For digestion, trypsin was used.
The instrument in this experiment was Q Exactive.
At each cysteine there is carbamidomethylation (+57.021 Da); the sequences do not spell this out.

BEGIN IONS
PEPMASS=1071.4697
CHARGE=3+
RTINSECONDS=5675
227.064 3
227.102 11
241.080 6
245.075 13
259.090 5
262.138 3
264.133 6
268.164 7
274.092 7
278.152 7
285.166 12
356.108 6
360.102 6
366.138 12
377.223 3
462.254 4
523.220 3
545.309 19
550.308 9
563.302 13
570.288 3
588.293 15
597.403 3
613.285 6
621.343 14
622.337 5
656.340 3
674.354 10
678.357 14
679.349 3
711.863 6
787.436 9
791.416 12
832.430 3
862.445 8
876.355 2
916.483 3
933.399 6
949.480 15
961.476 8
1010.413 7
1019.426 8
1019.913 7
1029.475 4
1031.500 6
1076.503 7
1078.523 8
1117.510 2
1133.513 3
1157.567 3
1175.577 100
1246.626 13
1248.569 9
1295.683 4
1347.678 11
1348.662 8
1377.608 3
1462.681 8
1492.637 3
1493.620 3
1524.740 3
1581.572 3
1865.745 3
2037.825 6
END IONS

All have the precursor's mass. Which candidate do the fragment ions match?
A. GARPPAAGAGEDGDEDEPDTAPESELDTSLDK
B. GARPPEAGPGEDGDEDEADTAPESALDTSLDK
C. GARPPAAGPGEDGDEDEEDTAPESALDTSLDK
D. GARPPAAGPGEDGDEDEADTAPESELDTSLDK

Option C. Count of matched b and y ions: 8 for A, 17 for B, 26 for C and 15 for D.

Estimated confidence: near certain, 99%
Fragment assignments:
- 262.138: y2
- 462.254: y4
- 563.302: y5
- 791.416: y7
- 862.445: y8
- 949.480: y9
- 1078.523: y10
- 1175.577: y11
- 588.293: y11²⁺
- 1246.626: y12
- 1347.678: y13
- 1462.681: y14
- 285.166: b3
- 550.308: b6
- 621.343: b7
- 678.357: b8
- 832.430: b10
- 961.476: b11
- 1076.503: b12
- 1133.513: b13
- 1248.569: b14
- 1377.608: b15
- 1492.637: b16
- 1865.745: b19
- 2037.825: b21
- 1019.426: b21²⁺
- 1157.567: y11-H2O
- 1010.413: b21-H2O²⁺
- 227.064: int ED-H2O
- 227.102: int PE
- 241.080: int EE-H2O
- 245.075: int ED
- 259.090: int EE
- 360.102: int DED
- 613.285: int PESALD